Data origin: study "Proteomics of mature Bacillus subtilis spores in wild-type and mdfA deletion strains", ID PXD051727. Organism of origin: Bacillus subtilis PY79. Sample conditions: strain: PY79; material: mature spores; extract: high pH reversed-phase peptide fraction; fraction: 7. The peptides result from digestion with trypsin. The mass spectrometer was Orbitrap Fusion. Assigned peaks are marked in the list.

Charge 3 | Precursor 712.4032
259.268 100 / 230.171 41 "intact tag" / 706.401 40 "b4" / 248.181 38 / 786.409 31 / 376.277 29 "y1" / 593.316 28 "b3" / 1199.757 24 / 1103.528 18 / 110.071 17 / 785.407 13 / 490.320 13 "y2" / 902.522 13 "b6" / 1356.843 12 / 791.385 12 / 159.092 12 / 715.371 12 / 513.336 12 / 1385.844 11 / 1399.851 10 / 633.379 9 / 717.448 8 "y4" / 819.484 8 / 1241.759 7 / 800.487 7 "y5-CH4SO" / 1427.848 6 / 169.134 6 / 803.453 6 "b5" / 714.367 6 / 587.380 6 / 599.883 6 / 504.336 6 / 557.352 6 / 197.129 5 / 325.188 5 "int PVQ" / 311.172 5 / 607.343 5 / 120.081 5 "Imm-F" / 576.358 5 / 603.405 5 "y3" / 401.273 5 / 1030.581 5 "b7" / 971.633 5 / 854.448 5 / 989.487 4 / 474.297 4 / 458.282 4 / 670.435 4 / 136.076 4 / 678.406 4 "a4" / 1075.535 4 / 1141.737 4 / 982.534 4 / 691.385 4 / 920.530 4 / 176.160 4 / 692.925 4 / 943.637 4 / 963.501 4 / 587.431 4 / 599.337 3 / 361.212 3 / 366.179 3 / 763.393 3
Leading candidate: [+229.1629]-SFEIPVQQLM[+15.9949]NLNK[+229.1629], probability 99%
Modified residues: a TMT 6/10/11-plex tag on the N-terminus, oxidation on M10 and a TMT 6/10/11-plex tag on K14
Chemical formula: C90[13C]8H161N21[15N]2O27S
Error: +0.7 ppm
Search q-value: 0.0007
Source protein: Uncharacterized protein YkzQ (ykzQ, C0H403)
Residues: 45-58
Species: Bacillus subtilis
Measured neutral mass: 2134.188 Da
Order not fixed by the main ion series: S1-E3, Q8-M10